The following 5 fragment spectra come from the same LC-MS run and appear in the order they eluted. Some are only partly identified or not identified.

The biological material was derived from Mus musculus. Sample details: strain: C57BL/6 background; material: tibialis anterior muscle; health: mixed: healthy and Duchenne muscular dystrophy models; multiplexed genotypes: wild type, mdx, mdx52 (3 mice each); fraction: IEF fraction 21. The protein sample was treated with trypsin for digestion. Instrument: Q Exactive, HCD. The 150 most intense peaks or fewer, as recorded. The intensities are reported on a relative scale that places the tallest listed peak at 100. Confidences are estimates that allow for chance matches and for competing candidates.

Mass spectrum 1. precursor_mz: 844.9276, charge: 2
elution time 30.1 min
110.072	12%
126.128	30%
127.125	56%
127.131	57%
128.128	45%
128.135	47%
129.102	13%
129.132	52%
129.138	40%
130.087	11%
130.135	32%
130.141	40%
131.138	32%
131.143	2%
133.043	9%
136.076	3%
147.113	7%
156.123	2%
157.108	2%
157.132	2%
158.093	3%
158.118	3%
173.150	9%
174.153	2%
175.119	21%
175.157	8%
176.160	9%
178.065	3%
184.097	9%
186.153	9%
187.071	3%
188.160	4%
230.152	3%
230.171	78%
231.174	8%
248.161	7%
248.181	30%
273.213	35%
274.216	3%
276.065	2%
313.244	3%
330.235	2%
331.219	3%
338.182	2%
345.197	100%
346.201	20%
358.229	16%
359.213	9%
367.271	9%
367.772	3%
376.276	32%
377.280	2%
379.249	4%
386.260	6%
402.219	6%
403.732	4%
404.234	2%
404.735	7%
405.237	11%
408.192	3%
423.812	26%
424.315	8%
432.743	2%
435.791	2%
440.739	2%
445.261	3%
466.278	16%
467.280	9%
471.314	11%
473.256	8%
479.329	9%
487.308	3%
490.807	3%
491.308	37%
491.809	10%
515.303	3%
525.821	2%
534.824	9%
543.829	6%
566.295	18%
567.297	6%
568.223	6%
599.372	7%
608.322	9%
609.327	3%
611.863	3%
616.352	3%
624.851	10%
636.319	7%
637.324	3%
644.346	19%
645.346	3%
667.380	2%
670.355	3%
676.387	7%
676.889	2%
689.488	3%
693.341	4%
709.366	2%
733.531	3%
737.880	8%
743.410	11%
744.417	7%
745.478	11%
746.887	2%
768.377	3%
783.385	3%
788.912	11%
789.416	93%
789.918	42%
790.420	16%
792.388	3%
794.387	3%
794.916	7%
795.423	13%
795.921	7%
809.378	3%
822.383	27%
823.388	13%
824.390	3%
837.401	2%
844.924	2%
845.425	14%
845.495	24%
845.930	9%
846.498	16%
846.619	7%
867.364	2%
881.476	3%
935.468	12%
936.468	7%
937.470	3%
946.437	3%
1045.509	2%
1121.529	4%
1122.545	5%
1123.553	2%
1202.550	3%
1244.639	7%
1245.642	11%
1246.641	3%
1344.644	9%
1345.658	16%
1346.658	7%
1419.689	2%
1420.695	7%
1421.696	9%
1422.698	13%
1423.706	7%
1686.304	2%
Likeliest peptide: [TMT6plex]-DGIEVHAGDK[Succinyl]YR
Confidence in the match: 90%
Peak annotations:
- b1, 345.197
- intact tag, 230.171
- reporter, 127.131
- reporter, 127.125
- reporter, 129.132
- reporter, 128.135
- reporter, 128.128
- reporter, 129.138
- reporter, 130.141
- reporter, 131.138
- reporter, 130.135
- reporter, 126.128
- y1, 175.119
- b1 iso1, 346.201
- b4, 644.346
- y3, 566.295
- immonium H, 110.072
- b5, 743.410
- y11, 1344.644
- intact tag iso1, 231.174
- b5 iso1, 744.417
- b2, 402.219
- y3 iso1, 567.297
- y7, 946.437
- b3, 515.303
- a4, 616.352
- a3, 487.308
- immonium Y, 136.076
- y1-NH3, 158.093
- b4 iso1, 645.346
- y6, 809.378
- precursor^2, 844.924
- y2, 338.182
- reporter, 131.143
- b6^2, 440.739
- y8, 1045.509
- y1-H2O, 157.108

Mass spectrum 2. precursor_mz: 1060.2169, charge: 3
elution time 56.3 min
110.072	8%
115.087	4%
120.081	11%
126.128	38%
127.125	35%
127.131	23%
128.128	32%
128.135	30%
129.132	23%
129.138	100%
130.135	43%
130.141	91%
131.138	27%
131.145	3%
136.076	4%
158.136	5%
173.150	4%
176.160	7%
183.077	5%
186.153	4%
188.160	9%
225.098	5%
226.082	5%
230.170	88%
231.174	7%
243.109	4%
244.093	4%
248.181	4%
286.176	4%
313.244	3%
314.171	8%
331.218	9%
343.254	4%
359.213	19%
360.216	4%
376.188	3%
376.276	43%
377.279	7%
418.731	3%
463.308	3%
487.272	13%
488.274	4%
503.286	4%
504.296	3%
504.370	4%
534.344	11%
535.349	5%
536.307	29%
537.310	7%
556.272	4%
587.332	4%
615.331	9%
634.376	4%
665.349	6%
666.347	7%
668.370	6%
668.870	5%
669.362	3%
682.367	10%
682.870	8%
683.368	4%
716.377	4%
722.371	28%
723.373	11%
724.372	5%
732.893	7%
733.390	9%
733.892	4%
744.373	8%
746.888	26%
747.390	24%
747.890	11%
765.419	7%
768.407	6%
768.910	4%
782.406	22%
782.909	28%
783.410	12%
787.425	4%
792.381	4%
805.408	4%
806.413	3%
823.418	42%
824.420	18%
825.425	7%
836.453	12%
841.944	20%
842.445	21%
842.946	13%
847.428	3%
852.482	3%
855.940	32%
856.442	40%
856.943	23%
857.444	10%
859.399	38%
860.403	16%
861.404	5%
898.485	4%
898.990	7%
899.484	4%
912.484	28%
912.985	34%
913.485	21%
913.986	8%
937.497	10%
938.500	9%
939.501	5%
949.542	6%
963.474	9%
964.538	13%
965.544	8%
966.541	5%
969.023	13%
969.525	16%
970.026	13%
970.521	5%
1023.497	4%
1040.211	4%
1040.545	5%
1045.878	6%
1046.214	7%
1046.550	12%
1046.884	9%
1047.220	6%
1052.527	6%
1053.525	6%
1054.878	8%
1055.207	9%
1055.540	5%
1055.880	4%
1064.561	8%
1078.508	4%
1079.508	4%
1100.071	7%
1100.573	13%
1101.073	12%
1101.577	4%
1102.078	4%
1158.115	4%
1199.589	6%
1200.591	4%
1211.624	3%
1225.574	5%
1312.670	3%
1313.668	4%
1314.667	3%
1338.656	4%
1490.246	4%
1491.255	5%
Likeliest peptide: [TMT6plex]-EQQEDFK[TMT6plex]EAFLLFDRTGEC[Carbamidomethyl]K[TMT6plex] picked at isotope +1
Confidence in the match: 90%
Peak annotations:
- reporter, 129.138
- reporter, 130.141
- intact tag, 230.170
- y1, 376.276
- reporter, 130.135
- y5, 823.418
- b10^2 iso1, 856.442
- reporter, 126.128
- b5, 859.399
- reporter, 127.125
- b11^2 iso1, 912.985
- b10^2, 855.940
- reporter, 128.128
- reporter, 128.135
- y2, 536.307
- b11^2, 912.484
- y4, 722.371
- b9^2 iso1, 782.909
- reporter, 131.138
- b8^2, 746.888
- b8^2 iso1, 747.390
- reporter, 127.131
- reporter, 129.132
- b10^2 iso2, 856.943
- b9^2, 782.406
- b11^2 iso2, 913.485
- b1, 359.213
- y5 iso1, 824.420
- b12^2 iso1, 969.525
- b5 iso1, 860.403
- b12^2 iso2, 970.026
- b14^2 iso1, 1100.573
- b12^2, 969.023
- b2, 487.272
- b9^2 iso2, 783.410
- b14^2 iso2, 1101.073
- immonium F, 120.081
- y4 iso1, 723.373
- b8^2 iso2, 747.890
- b10^2 iso3, 857.444
- b7^2, 682.367
- a1, 331.218
- b3, 615.331
- b11^2 iso3, 913.986
- b7^2 iso1, 682.870
- b4, 744.373
- y5 iso2, 825.425
- y3 iso1, 666.347
- b14^2, 1100.071
- y1 iso1, 377.279
- y2 iso1, 537.310
- intact tag iso1, 231.174
- y3, 665.349
- b12^2 iso3, 970.521
- b5 iso2, 861.404
- y4 iso2, 724.372
- a4, 716.377
- a3, 587.332
- b2 iso1, 488.274
- b14^2 iso3, 1101.577
- b7^2 iso2, 683.368
- y5-H2O, 805.408
- b1 iso1, 360.216
- internal FK[TMT6plex]E, 634.376
- y5-H2O iso1, 806.413
- b18-H2O^2, 1312.670
- b10-NH3^2, 847.428
- reporter, 131.145
- internal LFD, 376.188

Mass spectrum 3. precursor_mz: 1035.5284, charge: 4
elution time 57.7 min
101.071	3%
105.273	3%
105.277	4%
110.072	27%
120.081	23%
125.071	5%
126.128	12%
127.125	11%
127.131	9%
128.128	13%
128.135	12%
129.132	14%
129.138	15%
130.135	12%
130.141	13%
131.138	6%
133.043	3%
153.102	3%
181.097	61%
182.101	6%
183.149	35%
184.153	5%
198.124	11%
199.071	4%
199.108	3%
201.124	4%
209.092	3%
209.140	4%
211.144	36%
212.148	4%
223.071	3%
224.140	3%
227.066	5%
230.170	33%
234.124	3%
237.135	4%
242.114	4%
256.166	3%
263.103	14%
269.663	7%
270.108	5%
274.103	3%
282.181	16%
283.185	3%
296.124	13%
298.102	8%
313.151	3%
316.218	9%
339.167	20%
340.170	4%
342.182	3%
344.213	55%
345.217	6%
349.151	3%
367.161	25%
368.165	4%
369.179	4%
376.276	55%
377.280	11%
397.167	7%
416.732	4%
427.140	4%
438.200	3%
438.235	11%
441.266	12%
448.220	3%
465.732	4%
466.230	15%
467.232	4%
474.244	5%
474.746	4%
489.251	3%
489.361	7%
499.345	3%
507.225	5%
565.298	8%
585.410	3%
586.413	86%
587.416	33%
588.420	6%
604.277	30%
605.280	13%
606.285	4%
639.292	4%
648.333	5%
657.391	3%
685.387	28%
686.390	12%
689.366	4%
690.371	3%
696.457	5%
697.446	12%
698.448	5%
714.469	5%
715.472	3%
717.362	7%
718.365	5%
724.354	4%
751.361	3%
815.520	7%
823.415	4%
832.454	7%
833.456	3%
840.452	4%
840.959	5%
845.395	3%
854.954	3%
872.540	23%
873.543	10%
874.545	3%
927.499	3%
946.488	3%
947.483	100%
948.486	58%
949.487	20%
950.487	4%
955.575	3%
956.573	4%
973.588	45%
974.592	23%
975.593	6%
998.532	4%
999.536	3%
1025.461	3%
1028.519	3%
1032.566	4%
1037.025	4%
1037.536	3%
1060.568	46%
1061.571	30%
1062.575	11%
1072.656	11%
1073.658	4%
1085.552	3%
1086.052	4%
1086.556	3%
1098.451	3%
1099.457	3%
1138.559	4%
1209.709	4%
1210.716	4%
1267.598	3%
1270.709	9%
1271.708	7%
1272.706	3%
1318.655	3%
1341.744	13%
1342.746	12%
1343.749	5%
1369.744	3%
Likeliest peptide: [TMT6plex]-NPPFFDIPLAPM[Oxidation]DAVVGESADLEC[Carbamidomethyl]HVTGTQPIK[TMT6plex]V
Confidence in the match: 75%
Close rivals: [TMT6plex]-NPPFFDIPLAP[Oxidation]MDAVVGESADLEC[Carbamidomethyl]HVTGTQPIK[TMT6plex]V - 10%
Localization is not certain.
Peak annotations for the first candidate:
- b6, 947.483
- b6 iso1, 948.486
- b1, 344.213
- b7, 1060.568
- intact tag, 230.170
- internal PPFFD, 604.277
- b7 iso1, 1061.571
- b4, 685.387
- immonium H, 110.072
- immonium F, 120.081
- b6 iso2, 949.487
- internal PLA, 282.181
- reporter, 129.138
- reporter, 129.132
- reporter, 130.141
- reporter, 128.128
- internal PPFFD iso1, 605.280
- b10, 1341.744
- reporter, 126.128
- reporter, 130.135
- reporter, 128.135
- b2, 441.266
- b4 iso1, 686.390
- b10 iso1, 1342.746
- y8, 1072.656
- reporter, 127.125
- b7 iso2, 1062.575
- a1, 316.218
- reporter, 127.131
- b9, 1270.709
- b5, 832.454
- internal PPFFDI, 717.362
- b9 iso1, 1271.708
- internal C[Carbamidomethyl]HV, 397.167
- b1 iso1, 345.217
- reporter, 131.138
- internal PFFD, 507.225
- b10 iso2, 1343.749
- internal PPFFDI iso1, 718.365
- internal QPIK[TMT6plex], 696.457
- y8 iso1, 1073.658
- b6 iso3, 950.487
- internal PPFFD iso2, 606.285
- internal EC[Carbamidomethyl]H, 427.140
- a7, 1032.566
- y18^2 iso1, 1086.052
- internal GES, 274.103
- a4, 657.391
- internal PLA iso1, 283.185
- internal VVG, 256.166
- internal PPFF, 489.251
- internal PPF, 342.182
- y18^2, 1085.552
- y18^2 iso2, 1086.556
- b5 iso1, 833.456
- immonium Q, 101.071
- immonium C(cam), 133.043
- b9 iso2, 1272.706

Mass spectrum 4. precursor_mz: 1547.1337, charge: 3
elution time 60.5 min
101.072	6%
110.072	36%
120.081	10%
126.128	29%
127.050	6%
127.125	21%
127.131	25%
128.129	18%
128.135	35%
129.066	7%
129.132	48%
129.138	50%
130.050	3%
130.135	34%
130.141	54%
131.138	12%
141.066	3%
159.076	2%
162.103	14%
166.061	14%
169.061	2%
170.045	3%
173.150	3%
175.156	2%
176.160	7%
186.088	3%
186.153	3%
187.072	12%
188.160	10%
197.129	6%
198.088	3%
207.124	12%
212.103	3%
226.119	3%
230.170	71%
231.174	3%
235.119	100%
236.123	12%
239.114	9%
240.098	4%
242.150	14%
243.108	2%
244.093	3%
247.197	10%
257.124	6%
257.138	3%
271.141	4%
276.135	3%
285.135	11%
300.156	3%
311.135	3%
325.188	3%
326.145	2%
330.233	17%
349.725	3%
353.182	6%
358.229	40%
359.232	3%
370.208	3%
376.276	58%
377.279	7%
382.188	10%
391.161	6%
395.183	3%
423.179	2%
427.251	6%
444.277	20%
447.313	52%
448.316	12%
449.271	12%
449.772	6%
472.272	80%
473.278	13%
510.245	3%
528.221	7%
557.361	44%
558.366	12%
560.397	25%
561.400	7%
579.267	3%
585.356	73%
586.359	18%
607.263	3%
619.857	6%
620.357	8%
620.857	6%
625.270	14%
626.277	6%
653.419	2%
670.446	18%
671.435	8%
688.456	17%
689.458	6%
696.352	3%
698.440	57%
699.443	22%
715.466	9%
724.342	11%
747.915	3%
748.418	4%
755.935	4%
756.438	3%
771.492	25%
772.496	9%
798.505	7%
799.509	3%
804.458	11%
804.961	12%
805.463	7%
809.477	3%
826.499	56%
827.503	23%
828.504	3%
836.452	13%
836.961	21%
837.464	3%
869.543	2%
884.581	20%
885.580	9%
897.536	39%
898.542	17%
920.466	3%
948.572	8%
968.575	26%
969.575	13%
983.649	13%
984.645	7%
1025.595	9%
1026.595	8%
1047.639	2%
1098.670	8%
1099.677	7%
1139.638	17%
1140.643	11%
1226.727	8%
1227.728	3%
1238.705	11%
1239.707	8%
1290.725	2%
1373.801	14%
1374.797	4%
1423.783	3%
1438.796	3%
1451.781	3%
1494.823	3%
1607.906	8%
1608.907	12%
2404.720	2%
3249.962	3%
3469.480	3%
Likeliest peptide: [TMT6plex]-QNLLQAAGNVGQASGELLQQIGESDTDPHFQDVLM[Oxidation]QLAK[TMT6plex] picked at isotope +1
Confidence in the match: 75%
Close rivals: [TMT6plex]-QNLLQAAGNVGQASGELLQ[Deamidated]QIGESDTDPHFQDVLM[Oxidation]QLAK[TMT6plex] - 10%; [TMT6plex]-QNLLQAAGNVGQASGELLQQ[Deamidated]IGESDTDPHFQDVLM[Oxidation]QLAK[TMT6plex] - 10%
Either deamidation, or the instrument picked a heavier isotope.
Peak annotations for the first candidate:
- internal PH, 235.119
- b2, 472.272
- b3, 585.356
- intact tag, 230.170
- y1, 376.276
- b4, 698.440
- b5, 826.499
- reporter, 130.141
- y2, 447.313
- reporter, 129.138
- reporter, 129.132
- a3, 557.361
- b1, 358.229
- b6, 897.536
- immonium H, 110.072
- reporter, 128.135
- reporter, 130.135
- reporter, 126.128
- b7, 968.575
- y3, 560.397
- reporter, 127.131
- y5-CH4SO, 771.492
- b5 iso1, 827.503
- b4 iso1, 699.443
- y12^2 iso1, 836.961
- reporter, 127.125
- a2, 444.277
- y6-CH4SO, 884.581
- b3 iso1, 586.359
- reporter, 128.129
- y4-H2O, 670.446
- y4, 688.456
- b9, 1139.638
- b6 iso1, 898.542
- a1, 330.233
- internal PHFQD, 625.270
- y10-CH4SO, 1373.801
- internal LQ, 242.150
- b7 iso1, 969.575
- y7-CH4SO, 983.649
- y12^2, 836.452
- b2 iso1, 473.278
- y12-CH4SO iso1, 1608.907
- internal GE, 187.072
- y2 iso1, 448.316
- reporter, 131.138
- internal PH-CO, 207.124
- y12-CH4SO^2 iso1, 804.961
- a3 iso1, 558.366
- internal PH iso1, 236.123
- internal HF, 285.135
- internal PHFQDV, 724.342
- b9 iso1, 1140.643
- b10, 1238.705
- y12-CH4SO^2, 804.458
- internal PHF, 382.188
- immonium F, 120.081
- y6-CH4SO iso1, 885.580
- b8, 1025.595
- y5-CH4SO iso1, 772.496
- b10 iso1, 1239.707
- y9-CH4SO, 1226.727
- y8-CH4SO, 1098.670
- y12-CH4SO, 1607.906
- b8 iso1, 1026.595
- y4-NH3, 671.435
- y6, 948.572
- y7-CH4SO iso1, 984.645
- y8-CH4SO iso1, 1099.677
- y3 iso1, 561.400
- a5, 798.505
- internal AG, 129.066
- internal HFQD, 528.221
- y12-CH4SO^2 iso2, 805.463
- y1 iso1, 377.279
- internal FQD, 391.161
- internal QQ, 257.124
- y4 iso1, 689.458
- immonium Q, 101.072
- internal PHFQD iso1, 626.277
- internal QAA, 271.141
- y10-CH4SO iso1, 1374.797
- intact tag iso1, 231.174
- internal LQQ, 370.208
- internal GQ, 186.088
- b13, 1494.823
- internal FQ, 276.135
- internal PHFQ, 510.245
- y12^2 iso2, 837.464
- internal HF-CO, 257.138
- y9-CH4SO iso1, 1227.728
- b5-NH3, 809.477
- a5 iso1, 799.509
- b5 iso2, 828.504
- internal QD, 244.093
- b12, 1423.783
- b1 iso1, 359.232
- internal GEL, 300.156
- internal AS-H2O, 141.066
- internal AGN, 243.108
- internal GE-H2O, 169.061
- a6, 869.543
- y9, 1290.725
- internal AS, 159.076
- y7, 1047.639

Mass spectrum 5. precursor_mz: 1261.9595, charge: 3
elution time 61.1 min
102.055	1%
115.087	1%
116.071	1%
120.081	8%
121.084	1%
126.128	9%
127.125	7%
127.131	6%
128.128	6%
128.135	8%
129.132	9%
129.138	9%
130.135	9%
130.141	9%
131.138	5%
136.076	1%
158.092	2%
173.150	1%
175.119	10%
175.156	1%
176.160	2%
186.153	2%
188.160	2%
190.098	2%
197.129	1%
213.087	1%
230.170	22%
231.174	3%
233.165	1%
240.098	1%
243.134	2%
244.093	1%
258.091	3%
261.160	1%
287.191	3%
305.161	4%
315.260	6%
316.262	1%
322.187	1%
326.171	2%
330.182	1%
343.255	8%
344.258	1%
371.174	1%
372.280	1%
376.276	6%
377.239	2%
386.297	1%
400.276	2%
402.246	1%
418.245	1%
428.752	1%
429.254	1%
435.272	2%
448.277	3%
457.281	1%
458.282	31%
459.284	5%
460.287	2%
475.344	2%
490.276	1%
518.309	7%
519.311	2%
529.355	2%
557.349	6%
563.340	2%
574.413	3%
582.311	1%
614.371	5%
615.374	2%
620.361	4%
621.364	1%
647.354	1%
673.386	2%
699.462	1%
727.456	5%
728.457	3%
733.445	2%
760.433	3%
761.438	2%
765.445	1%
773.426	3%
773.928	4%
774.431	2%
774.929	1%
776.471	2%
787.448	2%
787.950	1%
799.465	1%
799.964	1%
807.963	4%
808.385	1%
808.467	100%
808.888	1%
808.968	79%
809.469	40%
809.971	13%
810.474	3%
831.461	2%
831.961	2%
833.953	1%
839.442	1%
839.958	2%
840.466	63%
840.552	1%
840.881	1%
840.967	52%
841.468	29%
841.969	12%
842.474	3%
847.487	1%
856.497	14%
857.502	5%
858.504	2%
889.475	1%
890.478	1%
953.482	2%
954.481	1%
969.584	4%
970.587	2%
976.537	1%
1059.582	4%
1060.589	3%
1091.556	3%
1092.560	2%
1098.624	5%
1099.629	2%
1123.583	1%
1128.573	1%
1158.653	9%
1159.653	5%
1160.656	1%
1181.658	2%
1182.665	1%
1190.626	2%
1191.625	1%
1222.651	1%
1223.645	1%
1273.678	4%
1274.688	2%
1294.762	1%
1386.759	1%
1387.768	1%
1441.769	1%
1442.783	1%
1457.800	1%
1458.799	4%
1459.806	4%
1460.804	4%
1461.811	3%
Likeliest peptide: [TMT6plex]-FAPQFSGYQQQDC[Carbamidomethyl]QELLAFLLDGLHEDLNR picked at isotope +2
Confidence in the match: 60%
Close rivals: another sequence or form - 40%
Peak annotations:
- intact tag, 230.170
- y1, 175.119
- reporter, 129.138
- reporter, 129.132
- reporter, 130.135
- reporter, 126.128
- reporter, 130.141
- reporter, 128.135
- immonium F, 120.081
- reporter, 127.125
- reporter, 127.131
- reporter, 128.128
- reporter, 131.138
- b2, 448.277
- intact tag iso1, 231.174
- y1-NH3, 158.092
- y8, 953.482
- b4, 673.386
- b1, 377.239
- b6-H2O, 889.475
- y8 iso1, 954.481
- immonium F iso1, 121.084
- immonium Y, 136.076
- y3, 402.246
- immonium E, 102.055
- b6-H2O iso1, 890.478